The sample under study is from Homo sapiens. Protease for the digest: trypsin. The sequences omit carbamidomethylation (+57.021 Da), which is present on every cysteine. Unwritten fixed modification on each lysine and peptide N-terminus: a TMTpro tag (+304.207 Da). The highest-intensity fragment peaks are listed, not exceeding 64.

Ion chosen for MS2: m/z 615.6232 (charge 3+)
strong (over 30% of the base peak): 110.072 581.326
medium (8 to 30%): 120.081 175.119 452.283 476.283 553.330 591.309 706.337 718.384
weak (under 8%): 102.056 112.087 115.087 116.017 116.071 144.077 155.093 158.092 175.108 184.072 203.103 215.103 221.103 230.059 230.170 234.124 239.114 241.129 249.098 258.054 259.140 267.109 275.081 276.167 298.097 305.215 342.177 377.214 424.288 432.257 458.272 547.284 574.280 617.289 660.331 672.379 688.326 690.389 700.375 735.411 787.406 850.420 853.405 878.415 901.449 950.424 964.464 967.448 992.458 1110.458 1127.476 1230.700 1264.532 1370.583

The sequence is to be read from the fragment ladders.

At charge 3+, a precursor m/z of 615.6232 gives a neutral mass of 1843.848 Da.

In the y series, reading runs from the C-terminus and begins at water plus a proton (19.018):
y1 175.119: +156.101 = R
y2 276.167: +101.048 = T
y3 377.214: +101.047 = T
y4 476.283: +99.069 = V
y5 591.309: +115.026 = D
y6 706.337: +115.028 = a gap consistent with D
y7 853.405: +147.068 = F
y8 967.448: +114.043 = N
y9 1127.476: +160.028 = C(+57.02)
y10 1264.532: +137.056 = H
Delta (MH+ - last y): 580.32 = a gap (could be E + F, after taking off the terminal +304.21, in either order)

b series, read from the N-terminus, starting from a proton (1.007):
b1 452.283: +451.276 = F with the terminal +304.21
b2 581.326: +129.043 = E
b3 718.384: +137.058 = H
b4 878.415: +160.031 = C(+57.02)
b5 992.458: +114.043 = N

From these steps alone: FEHCNF{115.028}DVTTR.

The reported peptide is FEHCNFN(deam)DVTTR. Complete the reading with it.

Gap 115.028 -> N(deam) (115.027)
Its calculated mass is 1843.848 Da, and the precursor gives 1843.848.

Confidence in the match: 99%
Explained peaks: imm E = 102.056, imm H = 110.072, imm R-NH3 = 112.087, imm F = 120.081, y1-NH3 = 158.092, internal TT-CO = 175.108, y1 = 175.119, internal TT = 203.103, internal DV = 215.103, internal EH-CO = 239.114, internal EH-H2O = 249.098, y2-NH3 = 259.140, internal EH = 267.109, internal CN = 275.081, y2 = 276.167, internal HC = 298.097, cleaved tag = 305.215, y3 = 377.214, a1 = 424.288, b1 = 452.283, y4-H2O = 458.272, y4 = 476.283, a2 = 553.330, y5-NH3 = 574.280, b2 = 581.326, y5 = 591.309, y6-H2O = 688.326, a3 = 690.389, b3-H2O = 700.375, y6 = 706.337, b3 = 718.384, a4 = 850.420, y7 = 853.405, b4 = 878.415, y8-NH3 = 950.424, a5 = 964.464, y8 = 967.448, b5 = 992.458, y9-NH3 = 1110.458, y9 = 1127.476, y10 = 1264.532